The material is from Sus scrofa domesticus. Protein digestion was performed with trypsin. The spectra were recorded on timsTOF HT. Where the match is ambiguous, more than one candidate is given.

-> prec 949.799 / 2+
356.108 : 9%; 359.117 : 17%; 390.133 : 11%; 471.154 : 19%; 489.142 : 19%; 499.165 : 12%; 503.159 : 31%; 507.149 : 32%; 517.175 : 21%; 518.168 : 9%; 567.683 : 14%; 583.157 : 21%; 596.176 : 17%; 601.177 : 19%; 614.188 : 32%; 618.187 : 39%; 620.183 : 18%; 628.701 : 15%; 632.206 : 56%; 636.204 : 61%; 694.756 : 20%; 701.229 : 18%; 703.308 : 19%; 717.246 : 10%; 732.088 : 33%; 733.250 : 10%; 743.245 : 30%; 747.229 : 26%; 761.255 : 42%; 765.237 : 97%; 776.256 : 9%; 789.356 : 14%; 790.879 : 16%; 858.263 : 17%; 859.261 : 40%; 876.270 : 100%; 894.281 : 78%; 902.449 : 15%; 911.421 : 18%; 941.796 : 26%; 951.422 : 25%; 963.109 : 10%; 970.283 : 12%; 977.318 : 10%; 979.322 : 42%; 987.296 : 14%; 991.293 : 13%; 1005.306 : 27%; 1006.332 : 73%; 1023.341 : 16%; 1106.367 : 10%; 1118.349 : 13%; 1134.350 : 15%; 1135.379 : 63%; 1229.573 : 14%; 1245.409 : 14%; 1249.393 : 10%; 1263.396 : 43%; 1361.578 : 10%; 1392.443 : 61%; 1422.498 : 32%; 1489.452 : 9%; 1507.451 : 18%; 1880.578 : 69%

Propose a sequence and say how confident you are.
EEEDEDEEEEDEDEE (0.98)

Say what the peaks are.
636.204: y5, 765.237: y6, 894.281: y7, 503.159: b4, 632.206: b5, 747.229: b6, 876.270: b7, 1005.306: b8, 1134.350: b9, 1263.396: b10, 1507.451: b12, 618.187: y5-H2O, 1249.393: y10-H2O, 614.188: b5-H2O, 858.263: b7-H2O, 987.296: b8-H2O, 1489.452: b12-H2O, 977.318: a8, 489.142: int. EDED, 517.175: int. EEEE

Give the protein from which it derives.
High mobility group protein B2 (HMGB2, P17741), residues 196 to 210; number of other genes with the same peptide: 1.